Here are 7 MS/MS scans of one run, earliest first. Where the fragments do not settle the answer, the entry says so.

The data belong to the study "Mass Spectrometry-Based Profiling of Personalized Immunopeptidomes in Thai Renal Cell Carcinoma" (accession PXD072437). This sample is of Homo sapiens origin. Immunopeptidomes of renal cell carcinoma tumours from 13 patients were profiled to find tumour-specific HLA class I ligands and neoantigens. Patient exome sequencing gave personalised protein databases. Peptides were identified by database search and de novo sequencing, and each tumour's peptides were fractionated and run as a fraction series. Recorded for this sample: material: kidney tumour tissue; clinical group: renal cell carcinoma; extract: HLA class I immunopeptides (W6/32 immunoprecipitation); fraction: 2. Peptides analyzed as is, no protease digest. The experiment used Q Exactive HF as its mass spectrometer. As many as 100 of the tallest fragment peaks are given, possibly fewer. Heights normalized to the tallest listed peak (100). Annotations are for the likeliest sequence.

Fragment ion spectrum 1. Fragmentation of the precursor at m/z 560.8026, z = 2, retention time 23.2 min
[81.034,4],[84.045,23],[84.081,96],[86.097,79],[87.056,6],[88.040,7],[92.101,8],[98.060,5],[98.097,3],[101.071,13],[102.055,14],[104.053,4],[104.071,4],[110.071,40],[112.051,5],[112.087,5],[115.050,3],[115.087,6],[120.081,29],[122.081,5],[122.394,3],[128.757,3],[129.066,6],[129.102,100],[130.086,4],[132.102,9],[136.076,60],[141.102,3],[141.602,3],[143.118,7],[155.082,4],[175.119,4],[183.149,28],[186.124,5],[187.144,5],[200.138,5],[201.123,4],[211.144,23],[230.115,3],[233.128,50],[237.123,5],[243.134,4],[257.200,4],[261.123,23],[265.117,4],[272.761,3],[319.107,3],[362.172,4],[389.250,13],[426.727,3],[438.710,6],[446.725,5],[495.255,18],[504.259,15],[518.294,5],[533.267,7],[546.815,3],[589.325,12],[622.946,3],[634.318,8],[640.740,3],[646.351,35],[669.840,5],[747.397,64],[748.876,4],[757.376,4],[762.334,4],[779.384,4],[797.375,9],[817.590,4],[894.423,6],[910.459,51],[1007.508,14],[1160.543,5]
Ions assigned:
132.102: y(1) +I
389.250: y(3) +TR
518.294: y(4) +E
589.325: y(5) +A
646.351: y(6) +G
747.397: y(7) +T
910.459: y(8) +Y
1007.508: y(9) +P
504.259: y(9) 2+
211.144: b(2) +LP
495.255: b(9) 2+
446.725: y(8)-H2O 2+
183.149: a(2)
101.071: int GA-CO
129.066: int GA
230.115: int TGA
233.128: int PY-CO
237.123: int YT-CO
261.123: int PY
265.117: int YT
362.172: int PYT
84.045: imm E-H2O
86.097: imm L/I
102.055: imm E
112.087: imm R-NH3
136.076: imm Y
Ranking:
1. LPYTGAETRI: 99%
Molecular formula: C50H81N13O16 | Cleavages seen: 8 of 9 | Observed mass: 1119.591 Da | Order taken from the database: T8-R9

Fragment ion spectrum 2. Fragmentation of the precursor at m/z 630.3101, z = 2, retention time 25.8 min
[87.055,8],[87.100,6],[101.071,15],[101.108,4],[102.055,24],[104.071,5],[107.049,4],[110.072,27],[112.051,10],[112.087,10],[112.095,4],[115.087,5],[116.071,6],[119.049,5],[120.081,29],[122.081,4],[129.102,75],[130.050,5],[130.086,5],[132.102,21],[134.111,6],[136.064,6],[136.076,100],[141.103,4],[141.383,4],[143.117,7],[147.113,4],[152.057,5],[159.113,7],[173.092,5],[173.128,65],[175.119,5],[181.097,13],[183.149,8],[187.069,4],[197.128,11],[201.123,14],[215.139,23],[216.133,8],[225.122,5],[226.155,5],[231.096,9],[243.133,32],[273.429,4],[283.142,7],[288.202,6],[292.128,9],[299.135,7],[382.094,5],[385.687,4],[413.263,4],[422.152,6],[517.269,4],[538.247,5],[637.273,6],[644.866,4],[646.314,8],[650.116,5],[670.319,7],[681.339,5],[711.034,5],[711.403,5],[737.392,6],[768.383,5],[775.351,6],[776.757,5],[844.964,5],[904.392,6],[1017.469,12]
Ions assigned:
132.102: y(1) +L
288.202: y(2) +R
517.269: y(4) +ND
646.314: y(5) +E
775.351: y(6) +E
904.392: y(7) +E
1017.469: y(8) +L
243.133: b(2) +LE
225.122: b(2)-H2O
215.139: a(2)
87.055: imm N
102.055: imm E
112.087: imm R-NH3
Ranking:
1. LELEEENDRL: 98%
Molecular formula: C52H86N14O22 | Cleavages seen: 7 of 9 | Observed mass: 1258.606 Da | Order taken from the database: L1-E2, N7-D8

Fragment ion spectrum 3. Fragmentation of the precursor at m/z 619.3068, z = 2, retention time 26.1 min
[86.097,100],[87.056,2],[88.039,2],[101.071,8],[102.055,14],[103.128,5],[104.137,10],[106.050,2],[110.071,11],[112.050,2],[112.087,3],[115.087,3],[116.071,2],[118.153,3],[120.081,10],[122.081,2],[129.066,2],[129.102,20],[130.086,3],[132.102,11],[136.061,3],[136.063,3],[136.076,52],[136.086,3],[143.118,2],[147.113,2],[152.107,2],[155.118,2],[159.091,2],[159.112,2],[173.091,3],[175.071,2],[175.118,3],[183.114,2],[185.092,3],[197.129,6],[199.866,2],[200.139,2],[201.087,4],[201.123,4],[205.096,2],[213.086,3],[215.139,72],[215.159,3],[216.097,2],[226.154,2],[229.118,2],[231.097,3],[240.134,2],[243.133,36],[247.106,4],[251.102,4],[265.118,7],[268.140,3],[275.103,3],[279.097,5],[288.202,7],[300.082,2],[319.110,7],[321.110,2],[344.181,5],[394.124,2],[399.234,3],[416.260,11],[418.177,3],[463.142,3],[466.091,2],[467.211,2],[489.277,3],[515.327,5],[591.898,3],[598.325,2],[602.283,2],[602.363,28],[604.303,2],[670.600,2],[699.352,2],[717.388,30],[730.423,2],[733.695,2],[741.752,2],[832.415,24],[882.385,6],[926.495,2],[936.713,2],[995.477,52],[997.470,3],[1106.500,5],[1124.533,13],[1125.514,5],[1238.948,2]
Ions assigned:
132.102: y(1) +L
288.202: y(2) +R
416.260: y(3) +Q
515.327: y(4) +V
602.363: y(5) +S
717.388: y(6) +D
832.415: y(7) +D
995.477: y(8) +Y
1124.533: y(9) +E
243.133: b(2) +LE
1106.500: b(9)
399.234: y(3)-NH3
215.139: a(2)
251.102: int YD-CO
279.097: int YD
394.124: int YDD
86.097: imm L/I
88.039: imm D
101.071: imm Q
102.055: imm E
112.087: imm R-NH3
136.076: imm Y
Ranking:
1. LEYDDSVQRL: 99%
Molecular formula: C53H84N14O20 | Cleavages seen: 9 of 9 | Observed mass: 1236.599 Da | Order taken from the database: none

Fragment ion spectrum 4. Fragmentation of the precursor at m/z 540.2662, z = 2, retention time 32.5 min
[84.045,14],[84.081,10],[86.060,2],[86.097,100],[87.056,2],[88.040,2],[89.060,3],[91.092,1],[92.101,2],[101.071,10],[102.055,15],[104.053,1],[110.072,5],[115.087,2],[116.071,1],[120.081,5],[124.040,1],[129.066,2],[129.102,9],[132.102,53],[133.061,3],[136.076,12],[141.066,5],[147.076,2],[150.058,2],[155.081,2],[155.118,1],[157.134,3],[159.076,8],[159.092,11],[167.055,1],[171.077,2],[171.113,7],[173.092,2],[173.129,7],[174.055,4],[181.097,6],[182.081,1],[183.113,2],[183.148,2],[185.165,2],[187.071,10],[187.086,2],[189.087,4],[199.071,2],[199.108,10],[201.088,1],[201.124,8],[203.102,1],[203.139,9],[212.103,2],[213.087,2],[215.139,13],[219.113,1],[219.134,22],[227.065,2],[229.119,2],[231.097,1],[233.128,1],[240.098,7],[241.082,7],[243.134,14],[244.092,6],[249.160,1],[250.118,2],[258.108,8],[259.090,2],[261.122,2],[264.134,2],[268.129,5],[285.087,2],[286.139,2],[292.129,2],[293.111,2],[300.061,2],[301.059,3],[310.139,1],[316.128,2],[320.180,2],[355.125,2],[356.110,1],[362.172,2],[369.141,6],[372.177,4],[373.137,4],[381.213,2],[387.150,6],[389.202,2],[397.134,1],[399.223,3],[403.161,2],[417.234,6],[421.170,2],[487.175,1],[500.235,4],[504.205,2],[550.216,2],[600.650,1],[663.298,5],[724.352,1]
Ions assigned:
132.102: y(1) +L
219.134: y(2) +S
320.180: y(3) +T
417.234: y(4) +P
243.134: b(2) +IE
372.177: b(3) +E
500.235: b(4) +Q
663.298: b(5) +Y
201.124: y(2)-H2O
399.223: y(4)-H2O
215.139: a(2)
171.077: int TS-H2O
171.113: int PT-CO
181.097: int PT-H2O
189.087: int TS
199.108: int PT
231.097: int EE-CO
233.128: int YP-CO
240.098: int EQ-H2O
241.082: int EE-H2O
258.108: int EQ
259.090: int EE
261.122: int YP
264.134: int QY-CO
268.129: int PTS-H2O
286.139: int PTS
292.129: int QY
362.172: int YPT
369.141: int EEQ-H2O
387.150: int EEQ
403.161: int EQY-H2O
421.170: int EQY
550.216: int EEQY
84.045: imm E-H2O
86.097: imm L/I
101.071: imm Q
102.055: imm E
136.076: imm Y
Ranking:
1. IEEQYPTSL: 99%
Molecular formula: C48H74N10O18 | Cleavages seen: 7 of 8 | Observed mass: 1078.518 Da | Order taken from the database: I1-E2

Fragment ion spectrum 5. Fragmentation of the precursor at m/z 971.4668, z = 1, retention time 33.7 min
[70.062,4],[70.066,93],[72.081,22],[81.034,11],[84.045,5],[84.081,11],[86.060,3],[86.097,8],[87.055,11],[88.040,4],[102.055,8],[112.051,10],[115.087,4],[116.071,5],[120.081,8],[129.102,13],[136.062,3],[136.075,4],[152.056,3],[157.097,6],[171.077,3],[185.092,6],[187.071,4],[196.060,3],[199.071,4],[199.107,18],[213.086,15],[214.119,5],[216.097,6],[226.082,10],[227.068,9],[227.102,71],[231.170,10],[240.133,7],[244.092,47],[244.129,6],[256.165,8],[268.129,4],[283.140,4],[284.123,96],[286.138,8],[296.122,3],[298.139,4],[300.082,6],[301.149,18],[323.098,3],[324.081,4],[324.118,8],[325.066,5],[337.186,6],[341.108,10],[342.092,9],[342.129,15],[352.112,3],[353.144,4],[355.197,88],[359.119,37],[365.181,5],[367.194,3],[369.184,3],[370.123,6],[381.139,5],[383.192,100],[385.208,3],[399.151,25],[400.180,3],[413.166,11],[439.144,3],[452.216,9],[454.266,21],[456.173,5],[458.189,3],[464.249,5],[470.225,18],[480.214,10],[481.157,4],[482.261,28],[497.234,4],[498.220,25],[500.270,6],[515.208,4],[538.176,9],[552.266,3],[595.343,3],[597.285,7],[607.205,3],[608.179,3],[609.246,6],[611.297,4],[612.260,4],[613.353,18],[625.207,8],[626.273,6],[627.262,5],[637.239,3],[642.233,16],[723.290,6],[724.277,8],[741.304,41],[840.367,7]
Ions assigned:
231.170: y(2) +VL
613.353: y(6)
244.092: b(2) +NE
359.119: b(3) +D
456.173: b(4) +P
642.233: b(6) +EG
741.304: b(7) +V
840.367: b(8) +V
595.343: y(6)-H2O
439.144: b(4)-NH3
625.207: b(6)-NH3
723.290: b(7)-H2O
724.277: b(7)-NH3
87.055: a(1)
216.097: a(2)
256.165: int GVV
268.129: int EGV-H2O
284.123: int PEG
286.138: int EGV
324.118: int EDP-H2O
342.129: int EDP
383.192: int PEGV
385.208: int EGVV
399.151: int DPEG
482.261: int PEGVV
70.066: imm P
72.081: imm V
84.045: imm E-H2O
86.097: imm L/I
88.040: imm D
102.055: imm E
Ranking:
1. NEDPEGVVL: 99%
Molecular formula: C41H66N10O17 | Cleavages seen: 6 of 8 | Observed mass: 970.460 Da | Order taken from the database: N1-E2, E5-G6

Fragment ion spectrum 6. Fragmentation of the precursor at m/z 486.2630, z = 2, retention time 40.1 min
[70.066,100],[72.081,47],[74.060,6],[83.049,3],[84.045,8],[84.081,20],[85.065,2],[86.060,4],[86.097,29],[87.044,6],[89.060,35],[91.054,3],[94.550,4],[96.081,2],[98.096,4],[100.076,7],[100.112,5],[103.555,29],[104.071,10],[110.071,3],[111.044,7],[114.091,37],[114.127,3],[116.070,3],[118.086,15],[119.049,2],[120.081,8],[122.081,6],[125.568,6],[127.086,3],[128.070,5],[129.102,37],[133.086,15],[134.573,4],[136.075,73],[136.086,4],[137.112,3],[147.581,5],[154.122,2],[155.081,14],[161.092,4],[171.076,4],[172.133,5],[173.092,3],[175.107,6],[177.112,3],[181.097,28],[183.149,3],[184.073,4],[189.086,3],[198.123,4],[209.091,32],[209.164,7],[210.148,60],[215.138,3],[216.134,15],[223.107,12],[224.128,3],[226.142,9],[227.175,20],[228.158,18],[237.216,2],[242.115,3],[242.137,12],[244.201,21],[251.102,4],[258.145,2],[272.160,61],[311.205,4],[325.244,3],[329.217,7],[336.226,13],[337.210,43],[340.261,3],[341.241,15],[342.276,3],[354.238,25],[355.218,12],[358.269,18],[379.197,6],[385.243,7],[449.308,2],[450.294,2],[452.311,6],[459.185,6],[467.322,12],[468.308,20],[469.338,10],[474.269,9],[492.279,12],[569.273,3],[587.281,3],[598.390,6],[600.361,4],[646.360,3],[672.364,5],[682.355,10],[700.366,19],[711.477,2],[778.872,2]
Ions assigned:
118.086: y(1) +V
175.107: y(2) +G
272.160: y(3) +P
385.243: y(4) +L
209.091: b(2) +[Gln->pyro-Glu]-QP
459.185: b(4) +YS
587.281: b(5) +K
700.366: b(6) +L
100.076: y(1)-H2O
569.273: b(5)-H2O
682.355: b(6)-H2O
84.045: a(1)
181.097: a(2)
311.205: int SKL-H2O
329.217: int SKL
379.197: int YSK
492.279: int YSKL
70.066: imm P
72.081: imm V
84.081: imm K-NH3
86.097: imm L/I
136.075: imm Y
Ranking:
1. [Gln->pyro-Glu]-QPYSKLPGV: 99%
Molecular formula: C46H70N10O13 | Cleavages seen: 6 of 8 | Observed mass: 970.511 Da | Order taken from the database: Q1-P2, Y3-S4

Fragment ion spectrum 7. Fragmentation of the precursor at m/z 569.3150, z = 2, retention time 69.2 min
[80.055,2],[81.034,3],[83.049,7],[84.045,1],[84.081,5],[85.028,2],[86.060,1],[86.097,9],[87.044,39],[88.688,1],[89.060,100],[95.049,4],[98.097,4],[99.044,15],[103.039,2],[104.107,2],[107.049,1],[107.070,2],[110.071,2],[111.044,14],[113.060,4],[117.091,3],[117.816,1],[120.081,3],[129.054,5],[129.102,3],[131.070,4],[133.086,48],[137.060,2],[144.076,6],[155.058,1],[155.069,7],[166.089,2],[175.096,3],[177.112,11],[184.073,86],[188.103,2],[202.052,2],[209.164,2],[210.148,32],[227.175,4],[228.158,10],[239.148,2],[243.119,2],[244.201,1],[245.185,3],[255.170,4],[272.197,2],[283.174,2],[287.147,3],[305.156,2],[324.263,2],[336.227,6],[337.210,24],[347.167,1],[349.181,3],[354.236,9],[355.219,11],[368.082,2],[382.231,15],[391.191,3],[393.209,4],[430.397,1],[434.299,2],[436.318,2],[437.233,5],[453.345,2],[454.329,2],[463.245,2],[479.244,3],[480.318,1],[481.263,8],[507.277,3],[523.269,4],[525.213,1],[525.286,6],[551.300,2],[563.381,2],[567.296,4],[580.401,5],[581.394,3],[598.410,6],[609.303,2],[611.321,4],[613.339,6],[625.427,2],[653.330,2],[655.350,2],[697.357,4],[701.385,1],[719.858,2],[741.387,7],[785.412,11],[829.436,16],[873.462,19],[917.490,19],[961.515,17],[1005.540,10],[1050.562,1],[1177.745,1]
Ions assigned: -
Ranking: no peptide assigned
Observed mass: 1136.615 Da